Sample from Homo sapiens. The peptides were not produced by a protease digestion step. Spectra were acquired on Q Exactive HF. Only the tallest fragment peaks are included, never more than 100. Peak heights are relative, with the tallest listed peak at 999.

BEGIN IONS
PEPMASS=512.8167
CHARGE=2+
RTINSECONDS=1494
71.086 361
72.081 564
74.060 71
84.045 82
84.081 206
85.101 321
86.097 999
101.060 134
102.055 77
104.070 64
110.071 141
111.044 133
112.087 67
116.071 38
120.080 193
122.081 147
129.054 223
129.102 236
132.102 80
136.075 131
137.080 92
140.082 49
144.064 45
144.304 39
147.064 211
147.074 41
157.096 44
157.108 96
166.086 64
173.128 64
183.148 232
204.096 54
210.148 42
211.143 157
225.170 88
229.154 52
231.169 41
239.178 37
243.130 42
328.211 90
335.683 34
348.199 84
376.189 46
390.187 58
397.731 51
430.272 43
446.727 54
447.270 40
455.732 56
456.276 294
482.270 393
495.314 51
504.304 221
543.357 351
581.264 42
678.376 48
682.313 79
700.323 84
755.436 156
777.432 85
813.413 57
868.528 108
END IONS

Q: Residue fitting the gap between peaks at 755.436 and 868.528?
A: The distance between the peaks is 113.092, which fits the residue mass of leucine or isoleucine (L/I), 113.084.

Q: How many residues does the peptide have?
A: Its length is 9 residues.

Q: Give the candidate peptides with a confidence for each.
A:
  RLPDGRVVL (0.99)

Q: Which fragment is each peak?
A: {"y1": 132.102, "y2": 231.169, "y5": 543.357, "y7": 755.436, "y8": 868.528, "b4": 482.270, "b6++": 348.199, "b7++": 397.731, "b8++": 447.270, "b7-NH3": 777.432, "precursor-NH3++": 504.304, "immonium V": 72.081, "immonium L/I": 86.097, "immonium R-NH3": 112.087}

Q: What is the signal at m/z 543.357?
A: The ion at m/z 543.357 is y5, corresponding to the last 5 residues (GRVVL), charge 1+.

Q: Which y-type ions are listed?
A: y1, y2, y5, y7 and y8.

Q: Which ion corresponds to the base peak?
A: The peak at m/z 86.097 is the ion immonium L/I, which here means the immonium ion of leucine or isoleucine.